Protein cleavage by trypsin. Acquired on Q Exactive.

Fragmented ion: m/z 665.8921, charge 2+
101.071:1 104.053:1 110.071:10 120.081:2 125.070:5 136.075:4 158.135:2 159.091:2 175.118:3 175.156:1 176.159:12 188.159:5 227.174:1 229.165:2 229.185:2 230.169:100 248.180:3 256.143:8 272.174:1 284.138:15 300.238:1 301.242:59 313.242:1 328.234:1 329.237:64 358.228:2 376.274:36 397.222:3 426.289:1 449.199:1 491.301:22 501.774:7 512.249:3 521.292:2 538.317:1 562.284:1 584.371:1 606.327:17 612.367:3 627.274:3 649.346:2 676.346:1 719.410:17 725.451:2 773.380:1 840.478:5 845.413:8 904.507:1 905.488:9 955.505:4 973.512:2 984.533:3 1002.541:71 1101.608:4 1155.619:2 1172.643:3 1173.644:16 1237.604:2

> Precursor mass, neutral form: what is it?
(m/z − 1.00728) × 2 = 1329.770 Da.

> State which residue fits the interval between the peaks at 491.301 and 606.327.
The gap is 115.026, which matches aspartate (D), residue mass 115.027.

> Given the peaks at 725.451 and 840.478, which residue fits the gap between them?
That is a gap of 115.027, so it matches aspartate (D) (residue mass 115.027).

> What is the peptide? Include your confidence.
[+229.1629]-VPWLDDK[+229.1629] (very strong, 99%)

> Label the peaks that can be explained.
159.091 (imm(W)) | 230.169 (tag ion) | 256.143 (int PW-CO) | 284.138 (int PW) | 301.242 (a1) | 329.237 (b1) | 376.274 (y1) | 397.222 (int PWL) | 426.289 (b2) | 491.301 (y2) | 501.774 (y6 2+) | 512.249 (int PWLD) | 584.371 (a3) | 606.327 (y3) | 612.367 (b3) | 627.274 (int PWLDD) | 719.410 (y4) | 725.451 (b4) | 840.478 (b5) | 905.488 (y5) | 955.505 (b6) | 984.533 (y6-H2O) | 1002.541 (y6)

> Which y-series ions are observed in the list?
y1, y2, y3, y4, y5 and y6.

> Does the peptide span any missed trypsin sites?
No.